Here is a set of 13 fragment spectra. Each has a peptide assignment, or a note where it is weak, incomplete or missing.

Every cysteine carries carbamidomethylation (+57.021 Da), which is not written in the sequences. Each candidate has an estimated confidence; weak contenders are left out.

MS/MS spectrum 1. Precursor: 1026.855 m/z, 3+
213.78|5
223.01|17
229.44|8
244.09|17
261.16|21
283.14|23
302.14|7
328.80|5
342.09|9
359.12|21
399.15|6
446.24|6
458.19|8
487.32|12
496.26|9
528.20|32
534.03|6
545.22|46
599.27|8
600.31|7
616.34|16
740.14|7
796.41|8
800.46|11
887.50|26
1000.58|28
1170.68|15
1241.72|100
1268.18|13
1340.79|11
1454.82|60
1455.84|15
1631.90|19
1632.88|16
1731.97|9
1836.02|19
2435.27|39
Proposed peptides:
1. SVDNEVGDGTTSSVVFAGALLEKAEDLLNK: 60%
Identified fragments: 261.16 [y2]; 302.14 [b3]; 359.12 [internal DNE]; 399.15 [b4-NH3]; 487.32 [y4]; 528.20 [b5-NH3]; 545.22 [b5]; 1631.90 [y15]; 2435.27 [y24]

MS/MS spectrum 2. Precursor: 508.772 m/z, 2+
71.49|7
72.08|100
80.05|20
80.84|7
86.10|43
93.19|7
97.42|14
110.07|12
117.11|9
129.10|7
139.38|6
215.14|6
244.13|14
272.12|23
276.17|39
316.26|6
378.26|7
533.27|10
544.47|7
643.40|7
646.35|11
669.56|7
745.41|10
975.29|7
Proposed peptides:
1. DGVVLAADTR: 90%
Identified fragments: 72.08 [imm. V]; 86.10 [imm. L/I]; 244.13 [a3]; 272.12 [b3]; 276.17 [y2]; 533.27 [y5]; 646.35 [y6]; 745.41 [y7]

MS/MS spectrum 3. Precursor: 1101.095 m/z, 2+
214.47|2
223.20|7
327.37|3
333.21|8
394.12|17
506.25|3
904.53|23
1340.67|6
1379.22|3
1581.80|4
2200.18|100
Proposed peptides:
1. DYDVPERPIAAILAGSTVSVK: 60%
Identified fragments: 333.21 [y3]; 394.12 [b3]; 904.53 [y18++]; 1340.67 [b12]; 1581.80 [b15]

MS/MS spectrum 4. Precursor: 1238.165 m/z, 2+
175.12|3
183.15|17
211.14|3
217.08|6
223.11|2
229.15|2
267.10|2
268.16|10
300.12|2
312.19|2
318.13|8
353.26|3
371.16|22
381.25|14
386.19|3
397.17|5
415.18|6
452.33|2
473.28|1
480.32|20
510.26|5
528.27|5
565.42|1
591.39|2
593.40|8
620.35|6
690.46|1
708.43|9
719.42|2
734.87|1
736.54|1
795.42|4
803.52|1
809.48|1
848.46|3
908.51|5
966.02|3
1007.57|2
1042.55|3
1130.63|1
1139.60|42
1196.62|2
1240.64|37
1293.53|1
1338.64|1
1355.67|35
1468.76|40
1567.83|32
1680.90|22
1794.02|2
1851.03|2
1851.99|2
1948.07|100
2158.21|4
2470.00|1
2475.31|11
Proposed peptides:
1. SETPIPGLLVIDTPGHEVFANLR: 99%
Identified fragments: 175.12 [y1]; 183.15 [internal PI-CO]; 211.14 [internal PI]; 217.08 [b2]; 268.16 [internal IPG]; 300.12 [b3-H2O]; 312.19 [internal TPI]; 318.13 [b3]; 371.16 [internal DTPG]; 381.25 [internal IPGL]; 397.17 [b4-H2O]; 415.18 [b4]; 473.28 [y4]; 480.32 [internal PGLLV]; 510.26 [b5-H2O]; 528.27 [b5]; 591.39 [internal PIPGLL]; 593.40 [internal PGLLVI]; 620.35 [y5]; 719.42 [y6]; 795.42 [b8]; 848.46 [y7]; 908.51 [b9]; 966.02 [y18-NH3++]; 1007.57 [b10]; 1042.55 [y9]; 1139.60 [y10]; 1240.64 [y11]; 1338.64 [y12-NH3]; 1355.67 [y12]; 1468.76 [y13]; 1567.83 [y14]; 1680.90 [y15]; 1948.07 [y18]; 2158.21 [y20]; 2475.31 [p]

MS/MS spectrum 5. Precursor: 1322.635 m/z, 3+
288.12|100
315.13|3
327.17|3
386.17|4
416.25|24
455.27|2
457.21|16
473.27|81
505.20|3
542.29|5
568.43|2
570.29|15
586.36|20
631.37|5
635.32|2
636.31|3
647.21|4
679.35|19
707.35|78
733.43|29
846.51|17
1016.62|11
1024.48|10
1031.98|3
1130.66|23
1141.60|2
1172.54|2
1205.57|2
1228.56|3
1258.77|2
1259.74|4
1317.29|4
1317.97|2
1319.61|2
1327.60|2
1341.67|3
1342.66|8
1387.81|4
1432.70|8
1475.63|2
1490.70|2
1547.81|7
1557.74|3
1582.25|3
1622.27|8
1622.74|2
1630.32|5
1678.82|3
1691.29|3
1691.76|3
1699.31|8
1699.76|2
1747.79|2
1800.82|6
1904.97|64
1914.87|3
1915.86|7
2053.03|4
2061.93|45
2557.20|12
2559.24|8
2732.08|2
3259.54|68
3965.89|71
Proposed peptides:
1. AAGADAIHPGYGFLSENENFPEMCEKNGIIFIGPTAK: 99%
Identified fragments: 315.13 [internal AGAD]; 327.17 [internal GPTA]; 386.17 [b5]; 416.25 [y4]; 455.27 [y5-H2O]; 457.21 [b6]; 473.27 [y5]; 505.20 [internal NENF]; 542.29 [a7]; 570.29 [b7]; 586.36 [y6]; 635.32 [internal PGYGFL]; 647.21 [internal PEMCE]; 679.35 [a8]; 707.35 [b8]; 733.43 [y7]; 846.51 [y8]; 1016.62 [y10]; 1024.48 [b11]; 1130.66 [y11]; 1228.56 [b13]; 1258.77 [y12]; 1341.67 [b14]; 1387.81 [y13]; 1475.63 [b27++]; 1547.81 [y14]; 1557.74 [b16]; 1800.82 [b18]; 1904.97 [y17]; 1914.87 [b19]; 1915.86 [b19 isotope]; 2061.93 [b20]; 3259.54 [y29]; 3965.89 [p]

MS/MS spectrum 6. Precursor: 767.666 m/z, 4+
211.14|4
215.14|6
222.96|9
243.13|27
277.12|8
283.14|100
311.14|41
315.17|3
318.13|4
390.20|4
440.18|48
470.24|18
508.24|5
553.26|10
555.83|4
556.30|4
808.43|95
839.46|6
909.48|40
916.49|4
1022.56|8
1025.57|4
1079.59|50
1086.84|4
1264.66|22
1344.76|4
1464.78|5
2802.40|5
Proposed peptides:
1. YFELLPITDKANVVSLNAGLTPLQHADK: 90%
Identified fragments: 211.14 [internal LP]; 215.14 [internal IT]; 243.13 [internal EL]; 277.12 [internal FE]; 283.14 [a2]; 311.14 [b2]; 315.17 [y3-H2O]; 390.20 [internal FEL]; 440.18 [b3]; 470.24 [y4]; 553.26 [b4]; 808.43 [y7]; 909.48 [y8]; 1022.56 [y9]; 1079.59 [y10]; 1264.66 [y12]; 1464.78 [y14]

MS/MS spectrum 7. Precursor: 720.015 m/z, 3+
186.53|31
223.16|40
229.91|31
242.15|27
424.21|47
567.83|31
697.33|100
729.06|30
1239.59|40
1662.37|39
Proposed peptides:
1. AGNASLEEFVMALQCLYNK: 60%
Identified fragments: 424.21 [y3]; 697.33 [y5]

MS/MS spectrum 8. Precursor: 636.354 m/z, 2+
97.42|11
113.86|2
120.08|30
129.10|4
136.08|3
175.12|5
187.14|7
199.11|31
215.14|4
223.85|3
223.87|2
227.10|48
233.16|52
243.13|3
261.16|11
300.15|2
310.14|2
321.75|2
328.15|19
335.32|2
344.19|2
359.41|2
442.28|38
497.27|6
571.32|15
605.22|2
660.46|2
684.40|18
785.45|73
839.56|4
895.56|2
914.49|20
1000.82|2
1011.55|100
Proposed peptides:
1. FIPETLEPAVR: 99%
Identified fragments: 120.08 [imm. F]; 175.12 [y1]; 187.14 [internal TL-CO]; 199.11 [internal PE-CO]; 215.14 [internal TL]; 227.10 [internal PE]; 233.16 [a2]; 243.13 [internal LE]; 261.16 [b2]; 310.14 [internal PET-H2O]; 328.15 [internal PET]; 442.28 [y4]; 497.27 [y9-H2O++]; 571.32 [y5]; 684.40 [y6]; 785.45 [y7]; 914.49 [y8]; 1011.55 [y9]

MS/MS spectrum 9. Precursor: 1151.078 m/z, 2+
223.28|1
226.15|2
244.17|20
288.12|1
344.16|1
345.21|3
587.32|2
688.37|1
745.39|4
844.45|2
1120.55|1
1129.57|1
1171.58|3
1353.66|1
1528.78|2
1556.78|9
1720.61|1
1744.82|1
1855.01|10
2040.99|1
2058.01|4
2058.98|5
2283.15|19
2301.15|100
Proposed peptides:
1. EAMDGLREVGLGGTAVGTGANTPK: 90%
Identified fragments: 226.15 [y2-H2O]; 244.17 [y2]; 344.16 [internal TGAN]; 345.21 [y3]; 587.32 [y6]; 688.37 [y7]; 745.39 [y8]; 844.45 [y9]; 1171.58 [b11]; 1528.78 [y17]; 1556.78 [b16]; 1855.01 [y20]; 2040.99 [b22-NH3]; 2058.01 [b22]; 2301.15 [p]

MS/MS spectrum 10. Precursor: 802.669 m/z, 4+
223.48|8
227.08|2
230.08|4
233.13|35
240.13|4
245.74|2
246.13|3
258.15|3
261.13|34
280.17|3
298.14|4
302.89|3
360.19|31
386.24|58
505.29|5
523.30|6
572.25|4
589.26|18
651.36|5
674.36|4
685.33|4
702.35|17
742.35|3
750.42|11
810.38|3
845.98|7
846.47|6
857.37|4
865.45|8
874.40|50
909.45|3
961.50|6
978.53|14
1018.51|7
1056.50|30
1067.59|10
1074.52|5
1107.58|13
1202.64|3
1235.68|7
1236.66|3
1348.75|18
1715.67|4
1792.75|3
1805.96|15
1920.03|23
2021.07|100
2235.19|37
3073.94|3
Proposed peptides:
1. M[+15.9949]LVDNLGDVTITNDGATILKEIDVQHPAAK: 99%
Identified fragments: 230.08 [internal DN]; 233.13 [a2]; 240.13 [internal PAA]; 258.15 [internal KE]; 261.13 [b2]; 360.19 [b3]; 386.24 [y4]; 523.30 [y5]; 589.26 [b5]; 651.36 [y6]; 674.36 [y19+++]; 685.33 [b6-NH3]; 702.35 [b6]; 742.35 [b7-NH3]; 750.42 [y7]; 845.98 [y16++]; 857.37 [b8-NH3]; 865.45 [y8]; 874.40 [b8]; 961.50 [y9-NH3]; 978.53 [y9]; 1056.50 [b10-H2O]; 1067.59 [y20++]; 1074.52 [b10]; 1107.58 [y10]; 1235.68 [y11]; 1348.75 [y12]; 1805.96 [y17]; 1920.03 [y18]; 2021.07 [y19]; 2235.19 [y21]

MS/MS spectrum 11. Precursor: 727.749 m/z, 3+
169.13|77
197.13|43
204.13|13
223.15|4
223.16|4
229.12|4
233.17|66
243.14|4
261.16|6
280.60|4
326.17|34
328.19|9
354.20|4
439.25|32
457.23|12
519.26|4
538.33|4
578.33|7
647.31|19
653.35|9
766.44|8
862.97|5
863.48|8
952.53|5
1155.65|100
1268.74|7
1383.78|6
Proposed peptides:
1. FIPVELVDLPGLIKGAWEGK: 90%
Identified fragments: 169.13 [internal PV-CO]; 197.13 [internal PV]; 204.13 [y2]; 229.12 [internal VE]; 233.17 [a2]; 243.14 [internal EL]; 261.16 [b2]; 326.17 [internal PVE]; 328.19 [internal LVD]; 439.25 [internal IPVE]; 457.23 [internal ELVD]; 519.26 [y4]; 538.33 [internal PVELV]; 578.33 [y11++]; 647.31 [y6]; 653.35 [internal PVELVD]; 862.97 [y16++]; 863.48 [y16++ isotope]; 952.53 [y18-NH3++]; 1155.65 [y11]; 1268.74 [y12]; 1383.78 [y13]

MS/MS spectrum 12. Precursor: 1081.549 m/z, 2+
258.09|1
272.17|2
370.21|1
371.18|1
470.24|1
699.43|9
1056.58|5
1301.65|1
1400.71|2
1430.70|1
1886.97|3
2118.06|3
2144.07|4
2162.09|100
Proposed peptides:
1. TSSPCIVVFDELDSLARPR: 60%
Identified fragments: 272.17 [y2]; 699.43 [y6]; 1056.58 [y9]; 1301.65 [y11-NH3]; 1400.71 [y12-NH3]; 1886.97 [y16]; 2162.09 [p]

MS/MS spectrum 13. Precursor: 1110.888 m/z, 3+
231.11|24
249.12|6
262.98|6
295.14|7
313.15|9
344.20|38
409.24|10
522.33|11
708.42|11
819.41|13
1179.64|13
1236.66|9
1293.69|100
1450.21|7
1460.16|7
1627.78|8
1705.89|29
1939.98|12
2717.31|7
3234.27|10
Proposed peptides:
1. FTLADEMPEMKVFSPQSVGGPSSSLWLYVK: 60%
Identified fragments: 231.11 [b2-H2O]; 249.12 [b2]; 295.14 [internal SPQ-H2O]; 313.15 [internal SPQ]; 344.20 [b3-H2O]; 409.24 [y3]; 522.33 [y4]; 1179.64 [y10]; 1236.66 [y11]; 1293.69 [y12]

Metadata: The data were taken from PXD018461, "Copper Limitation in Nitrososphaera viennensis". The sample derives from Nitrososphaera viennensis EN76. The peptides come from proteins digested with trypsin. Instrument of acquisition: Q Exactive Plus. Charge deconvolution was applied to those fragments whose charge was readable.